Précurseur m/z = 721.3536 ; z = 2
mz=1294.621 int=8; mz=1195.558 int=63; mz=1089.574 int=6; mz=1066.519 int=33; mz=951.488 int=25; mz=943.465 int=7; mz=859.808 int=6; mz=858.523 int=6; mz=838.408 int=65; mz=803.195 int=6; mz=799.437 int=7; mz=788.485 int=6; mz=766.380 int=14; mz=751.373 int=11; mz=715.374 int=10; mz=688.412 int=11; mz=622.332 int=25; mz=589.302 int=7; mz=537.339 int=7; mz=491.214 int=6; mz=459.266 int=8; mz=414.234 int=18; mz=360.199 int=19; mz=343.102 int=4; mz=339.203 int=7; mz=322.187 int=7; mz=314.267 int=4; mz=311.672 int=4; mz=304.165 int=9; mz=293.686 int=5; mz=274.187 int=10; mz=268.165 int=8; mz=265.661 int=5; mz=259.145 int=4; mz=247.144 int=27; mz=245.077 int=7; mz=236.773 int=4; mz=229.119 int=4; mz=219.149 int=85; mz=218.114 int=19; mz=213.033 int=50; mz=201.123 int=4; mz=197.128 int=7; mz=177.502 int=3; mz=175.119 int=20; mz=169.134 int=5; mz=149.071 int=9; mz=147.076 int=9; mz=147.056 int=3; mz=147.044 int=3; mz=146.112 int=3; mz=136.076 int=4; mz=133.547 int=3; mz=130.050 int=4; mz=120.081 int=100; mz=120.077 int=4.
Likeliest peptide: FVEDLSEYVGQR
Estimated confidence: confident
Modified residues: none | Mass error: +2.9 ppm | Cleavages seen: 10 of 11 | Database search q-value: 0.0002 | Protein match: 30S ribosomal protein S1 (THSYN_06825, A0A2K8U535) | Protein positions: 147-158
Peak annotations:
120.081 → Imm-F
136.076 → Imm-Y
175.119 → y1
201.123 → internal LS
219.149 → a2
229.119 → internal VE
245.077 → internal ED
247.144 → b2
360.199 → y3
459.266 → y4
491.214 → b4
622.332 → y5
751.373 → y6
838.408 → y7
951.488 → y8
1066.519 → y9
1195.558 → y10
1294.621 → y11

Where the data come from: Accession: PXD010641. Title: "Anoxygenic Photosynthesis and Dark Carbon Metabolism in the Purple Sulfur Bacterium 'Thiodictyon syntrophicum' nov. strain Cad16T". Sample from Candidatus Thiodictyon syntrophicum str. Cad16. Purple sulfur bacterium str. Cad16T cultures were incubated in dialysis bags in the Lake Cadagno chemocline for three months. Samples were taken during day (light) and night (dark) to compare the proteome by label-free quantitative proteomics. Sample details: strain: Cad16T; genome: GCA_002813775.1; material: cells from in situ dialysis bag culture; medium: autotrophic Pfennig's medium II; setting: Lake Cadagno chemocline, in situ. Proteins were digested with trypsin. Acquisition: HCD on Q Exactive.